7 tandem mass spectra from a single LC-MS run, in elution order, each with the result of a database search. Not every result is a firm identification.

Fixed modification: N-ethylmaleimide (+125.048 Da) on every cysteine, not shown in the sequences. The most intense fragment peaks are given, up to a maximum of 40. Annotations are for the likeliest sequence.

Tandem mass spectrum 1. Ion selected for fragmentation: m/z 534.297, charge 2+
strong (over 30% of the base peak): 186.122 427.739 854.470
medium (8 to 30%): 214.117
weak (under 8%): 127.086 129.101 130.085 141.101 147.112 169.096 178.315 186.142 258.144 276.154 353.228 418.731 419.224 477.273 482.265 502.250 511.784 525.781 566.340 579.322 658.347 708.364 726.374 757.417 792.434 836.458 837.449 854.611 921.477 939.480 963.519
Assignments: y1+ at 147.112, y2+ at 276.154, y4+ at 502.250, y5+ at 658.347, y6+ at 757.417, y7+ at 854.470, y7++ at 427.739, y8++ at 477.273, b2+ at 214.117, b5+ at 566.340, b7+ at 792.434, b8+ at 921.477, y1-H2O+ at 129.101, y1-NH3+ at 130.085, y2-H2O+ at 258.144, y7-H2O+ at 836.458, y7-NH3+ at 837.449, y7-H2O++ at 418.731, y7-NH3++ at 419.224, a2+ at 186.122, parent-NH3++ at 525.781, PVR internal at 353.228, PVRPE internal at 579.322, PVRPEE internal at 708.364
Best candidate: NVPVRPEEK (prob. 98%)

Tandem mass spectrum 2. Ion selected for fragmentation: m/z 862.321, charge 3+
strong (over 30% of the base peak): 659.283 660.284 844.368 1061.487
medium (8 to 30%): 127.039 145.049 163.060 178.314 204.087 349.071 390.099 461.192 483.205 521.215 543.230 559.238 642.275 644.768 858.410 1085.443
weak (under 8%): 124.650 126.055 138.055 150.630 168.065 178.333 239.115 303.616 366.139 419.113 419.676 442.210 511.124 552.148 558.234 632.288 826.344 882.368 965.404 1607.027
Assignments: -
Best candidate: unknown

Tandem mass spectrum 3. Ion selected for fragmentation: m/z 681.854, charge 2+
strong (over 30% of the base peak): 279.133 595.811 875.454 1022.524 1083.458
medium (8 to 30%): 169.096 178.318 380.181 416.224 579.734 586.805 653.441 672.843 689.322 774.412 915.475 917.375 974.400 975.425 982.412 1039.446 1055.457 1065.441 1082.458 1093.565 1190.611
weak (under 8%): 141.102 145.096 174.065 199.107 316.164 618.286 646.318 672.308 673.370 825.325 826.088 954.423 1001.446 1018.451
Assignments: -
Best candidate: unidentified

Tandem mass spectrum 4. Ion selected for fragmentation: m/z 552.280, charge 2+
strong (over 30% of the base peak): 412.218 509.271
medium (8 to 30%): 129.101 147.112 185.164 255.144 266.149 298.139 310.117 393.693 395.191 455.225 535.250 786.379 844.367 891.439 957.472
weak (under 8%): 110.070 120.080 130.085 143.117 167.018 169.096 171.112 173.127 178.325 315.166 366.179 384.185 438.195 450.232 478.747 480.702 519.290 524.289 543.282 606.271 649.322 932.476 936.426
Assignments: -
Best candidate: not identified

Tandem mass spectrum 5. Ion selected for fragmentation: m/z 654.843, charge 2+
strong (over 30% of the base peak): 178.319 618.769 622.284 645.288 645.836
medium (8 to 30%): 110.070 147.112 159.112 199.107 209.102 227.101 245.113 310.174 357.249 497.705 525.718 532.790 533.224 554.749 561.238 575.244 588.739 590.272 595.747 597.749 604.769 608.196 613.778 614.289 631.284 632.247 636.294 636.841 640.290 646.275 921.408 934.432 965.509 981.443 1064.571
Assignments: -
Best candidate: none found

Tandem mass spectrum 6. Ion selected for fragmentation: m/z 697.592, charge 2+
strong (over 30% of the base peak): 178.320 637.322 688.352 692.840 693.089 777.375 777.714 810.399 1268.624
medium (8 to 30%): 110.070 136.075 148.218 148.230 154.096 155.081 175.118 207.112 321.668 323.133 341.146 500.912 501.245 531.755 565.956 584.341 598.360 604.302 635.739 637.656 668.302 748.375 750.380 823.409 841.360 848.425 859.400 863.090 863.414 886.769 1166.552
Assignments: -
Best candidate: unassigned

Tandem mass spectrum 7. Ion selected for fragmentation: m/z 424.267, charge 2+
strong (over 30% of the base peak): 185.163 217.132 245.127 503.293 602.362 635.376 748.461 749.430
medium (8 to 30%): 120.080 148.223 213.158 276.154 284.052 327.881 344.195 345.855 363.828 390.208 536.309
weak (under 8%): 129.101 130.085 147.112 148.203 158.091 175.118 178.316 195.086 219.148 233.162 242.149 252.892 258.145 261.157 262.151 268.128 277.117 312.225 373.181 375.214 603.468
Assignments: y1+ at 147.112, y2+ at 276.154, y4+ at 536.309, y5+ at 635.376, y6+ at 748.461, b2+ at 213.158, b3+ at 312.225, y1-H2O+ at 129.101, y1-NH3+ at 130.085, y2-H2O+ at 258.145, a2+ at 185.163, immonium F at 120.080
Best candidate: VLVLFEK (prob. 75%)

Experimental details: The study's record names Yarrowia lipolytica and Rhodotorula toruloides. Recorded for this sample: strain: IFO0880; material: cells; method: label-free data-dependent acquisition, Orbitrap Fusion Lumos. enzyme=trypsin. The fragmentation method was HCD.